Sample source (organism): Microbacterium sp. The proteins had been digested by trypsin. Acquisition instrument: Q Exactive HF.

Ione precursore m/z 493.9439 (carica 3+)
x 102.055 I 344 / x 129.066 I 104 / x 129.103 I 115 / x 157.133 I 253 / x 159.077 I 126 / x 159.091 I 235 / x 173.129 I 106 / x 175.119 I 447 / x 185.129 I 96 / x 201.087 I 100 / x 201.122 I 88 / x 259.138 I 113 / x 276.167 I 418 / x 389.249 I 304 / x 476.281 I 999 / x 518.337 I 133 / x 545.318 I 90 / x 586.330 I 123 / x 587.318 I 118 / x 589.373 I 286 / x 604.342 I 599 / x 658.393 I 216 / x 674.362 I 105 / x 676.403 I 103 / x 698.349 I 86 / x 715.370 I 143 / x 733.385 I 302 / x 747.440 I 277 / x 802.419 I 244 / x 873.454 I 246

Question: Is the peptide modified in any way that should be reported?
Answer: No, none to report.

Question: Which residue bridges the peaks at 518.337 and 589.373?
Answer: Difference 71.036, in line with alanine (A) (residue mass 71.037).

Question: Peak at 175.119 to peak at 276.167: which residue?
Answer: The two peaks differ by 101.048; this matches threonine (T), residue mass 101.048.

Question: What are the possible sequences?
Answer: KYILASAEQSLTR
Estimated probability: 0.95

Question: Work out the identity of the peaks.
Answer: 102.055 imm E | 157.133 internal-LA-CO | 159.077 internal-AS | 173.129 internal-SL-CO | 175.119 y1 | 185.129 internal-LA | 201.087 internal-AE | 201.122 internal-SL | 259.138 y2-NH3 | 276.167 y2 | 389.249 y3 | 476.281 y4 | 518.337 b4 | 586.330 y5-H2O | 587.318 y5-NH3 | 589.373 b5 | 604.342 y5 | 658.393 b6-H2O | 676.403 b6 | 715.370 y6-H2O | 733.385 y6 | 747.440 b7

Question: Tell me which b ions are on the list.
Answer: b4, b5, b6 and b7.

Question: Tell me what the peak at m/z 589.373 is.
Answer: The ion at m/z 589.373 is b5, corresponding to the first 5 residues (KYILA), charge 1+.

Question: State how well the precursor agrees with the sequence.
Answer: Calculated m/z: 493.9437; error: +0.4 ppm.